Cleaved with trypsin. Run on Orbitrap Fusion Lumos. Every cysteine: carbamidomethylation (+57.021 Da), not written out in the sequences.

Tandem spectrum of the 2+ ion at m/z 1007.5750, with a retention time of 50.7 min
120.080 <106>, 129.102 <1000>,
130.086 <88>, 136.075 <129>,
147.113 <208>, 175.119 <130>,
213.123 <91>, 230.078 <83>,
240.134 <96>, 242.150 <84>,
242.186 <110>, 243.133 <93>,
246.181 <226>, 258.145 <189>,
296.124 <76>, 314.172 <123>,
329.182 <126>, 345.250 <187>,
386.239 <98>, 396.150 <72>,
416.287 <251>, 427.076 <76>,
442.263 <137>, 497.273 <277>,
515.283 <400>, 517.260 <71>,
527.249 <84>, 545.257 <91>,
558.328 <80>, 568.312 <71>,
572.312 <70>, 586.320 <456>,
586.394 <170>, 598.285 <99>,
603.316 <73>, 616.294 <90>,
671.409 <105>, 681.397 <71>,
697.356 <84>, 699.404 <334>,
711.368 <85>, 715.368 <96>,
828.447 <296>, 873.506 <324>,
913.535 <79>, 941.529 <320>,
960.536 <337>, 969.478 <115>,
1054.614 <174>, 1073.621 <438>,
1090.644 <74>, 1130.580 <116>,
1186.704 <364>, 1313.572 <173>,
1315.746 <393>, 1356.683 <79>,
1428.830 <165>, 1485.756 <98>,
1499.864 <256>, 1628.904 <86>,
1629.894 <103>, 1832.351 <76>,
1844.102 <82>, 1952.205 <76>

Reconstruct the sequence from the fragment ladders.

From precursor m/z 1007.5750 and charge 2+, the neutral mass comes to 2013.135 Da.

In the y series, reading runs from the C-terminus and begins at water plus a proton (19.018):
y1 147.113: +128.095 = K
y2 246.181: +99.068 = V
y3 345.250: +99.069 = V
y4 416.287: +71.037 = A
y6 586.394: +170.107 = maybe A + V, or G + L/I; order not shown
y(n) 873.506: +287.112 = maybe T + W; order not shown
y(n) 960.536: +87.030 = S
y(n) 1073.621: +113.085 = L/I
y(n) 1186.704: +113.083 = L/I
y(n) 1315.746: +129.042 = E
y(n) 1428.830: +113.084 = L/I
y(n) 1499.864: +71.034 = A
y(n) 1628.904: +129.040 = E
From the last y ion to the intact peptide (MH+): 385.24 = residues left unassigned

The b ladder begins at 1.007 (a proton) and is read from the N-terminus:
b(n) 258.145: +257.138 = maybe E + K, or R + T; order not shown
b(n) 386.239: +128.094 = K
b(n) 515.283: +129.044 = E
b(n) 586.320: +71.037 = A
b(n) 699.404: +113.084 = L/I
b(n) 828.447: +129.043 = E
b(n) 941.529: +113.082 = L/I
b(n) 1054.614: +113.085 = L/I

From these steps alone: (257.138 Da)KEALELLS(287.112 Da)(170.107 Da)AVVK. Any L could be I.

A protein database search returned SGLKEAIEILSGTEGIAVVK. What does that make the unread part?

257.138 Da is SGL, whose residues add up to 257.138.
287.112 Da is GTE, whose residues add up to 287.112.
170.107 Da is GI, whose residues add up to 170.106.
The peptide's calculated mass is 2013.136 Da.

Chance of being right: 99%
Annotated peaks:
y1 147.11
y2 246.18
y3 345.25
y4 416.29
y6 586.39
y9 873.51
y10 960.54
y11 1073.62
y12 1186.70
y13 1315.75
y14 1428.83
y15 1499.86
y16 1628.90
b3 258.15
b4 386.24
b5 515.28
b6 586.32
b7 699.40
b8 828.45
b9 941.53
b10 1054.61
y1-H2O 129.10
y1-NH3 130.09
b3-H2O 240.13
b5-H2O 497.27
b6-H2O 568.31
b7-H2O 681.40
a6 558.33
a7 671.41
a9 913.54
internal GIA 242.15
internal LK 242.19
internal IE 243.13
internal EAI 314.17
internal KEA 329.18
internal LKEA 442.26
y16 isotope 1629.89